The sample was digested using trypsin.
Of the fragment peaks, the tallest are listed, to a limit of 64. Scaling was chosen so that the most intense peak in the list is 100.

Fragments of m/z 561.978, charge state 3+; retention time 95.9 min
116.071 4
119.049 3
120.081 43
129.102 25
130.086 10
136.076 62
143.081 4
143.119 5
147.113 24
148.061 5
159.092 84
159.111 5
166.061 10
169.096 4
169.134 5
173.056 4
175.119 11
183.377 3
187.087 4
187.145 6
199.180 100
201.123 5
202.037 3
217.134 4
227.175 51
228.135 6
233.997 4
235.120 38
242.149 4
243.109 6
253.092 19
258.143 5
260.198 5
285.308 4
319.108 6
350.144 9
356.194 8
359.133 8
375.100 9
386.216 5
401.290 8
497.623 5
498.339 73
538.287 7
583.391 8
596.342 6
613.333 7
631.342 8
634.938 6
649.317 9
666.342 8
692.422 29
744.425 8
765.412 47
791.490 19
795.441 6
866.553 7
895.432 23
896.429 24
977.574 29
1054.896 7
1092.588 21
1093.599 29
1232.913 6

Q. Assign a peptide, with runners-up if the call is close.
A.
1. LIMPHDWVGHPLLR | 0.99

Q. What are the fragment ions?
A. 159.092 (W immonium), 175.119 (y1), 199.180 (a2), 227.175 (b2), 235.120 (internal-PH), 253.092 (internal-HD), 350.144 (internal-PHD), 401.290 (y3), 498.339 (y4), 538.287 (y9-NH3++), 692.422 (y6), 791.490 (y7), 977.574 (y8), 1092.588 (y9)

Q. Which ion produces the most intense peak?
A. What appears at m/z 199.180 is a2, namely the first 2 residues (LI), charge 1+, minus CO.

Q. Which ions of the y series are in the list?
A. y1, y3, y4, y6, y7, y8 and y9.

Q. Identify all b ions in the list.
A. b2.